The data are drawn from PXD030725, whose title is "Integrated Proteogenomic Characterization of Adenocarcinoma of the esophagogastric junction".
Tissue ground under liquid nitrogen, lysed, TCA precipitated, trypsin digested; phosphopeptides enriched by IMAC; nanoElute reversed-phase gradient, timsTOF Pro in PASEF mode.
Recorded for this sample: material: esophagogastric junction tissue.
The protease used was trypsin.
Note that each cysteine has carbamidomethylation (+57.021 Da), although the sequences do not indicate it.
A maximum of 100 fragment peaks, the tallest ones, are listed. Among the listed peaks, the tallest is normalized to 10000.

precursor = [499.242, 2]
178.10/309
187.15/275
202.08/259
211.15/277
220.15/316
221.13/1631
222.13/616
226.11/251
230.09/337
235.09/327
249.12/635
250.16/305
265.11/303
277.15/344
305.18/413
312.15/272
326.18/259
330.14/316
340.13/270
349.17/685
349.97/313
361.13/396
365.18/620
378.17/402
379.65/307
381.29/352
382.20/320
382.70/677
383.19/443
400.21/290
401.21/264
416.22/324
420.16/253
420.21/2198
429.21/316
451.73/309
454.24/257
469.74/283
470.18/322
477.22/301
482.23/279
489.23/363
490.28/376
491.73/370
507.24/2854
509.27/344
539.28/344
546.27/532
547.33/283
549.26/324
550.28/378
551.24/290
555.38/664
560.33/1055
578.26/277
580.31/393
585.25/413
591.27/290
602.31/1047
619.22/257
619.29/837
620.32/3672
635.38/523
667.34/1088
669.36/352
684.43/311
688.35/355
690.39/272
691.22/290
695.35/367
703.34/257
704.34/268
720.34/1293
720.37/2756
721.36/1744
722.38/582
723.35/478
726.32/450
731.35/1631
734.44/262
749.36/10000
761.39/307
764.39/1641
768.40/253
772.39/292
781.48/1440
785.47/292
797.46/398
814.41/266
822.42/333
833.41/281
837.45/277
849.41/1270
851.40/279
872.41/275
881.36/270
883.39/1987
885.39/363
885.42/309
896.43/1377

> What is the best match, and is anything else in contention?
TFEISASDK, 99%

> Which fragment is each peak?
y7 (749.36) | y6 (620.32) | y5 (507.24) | y4 (420.21) | a2 (221.13) | y7-18 (731.35) | y8 (896.43) | y6-18 (602.31) | y3 (349.17) | b2 (249.12) | b3 (378.17) | y5-18 (489.23)

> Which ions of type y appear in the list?
y3, y4, y5, y6, y7 and y8.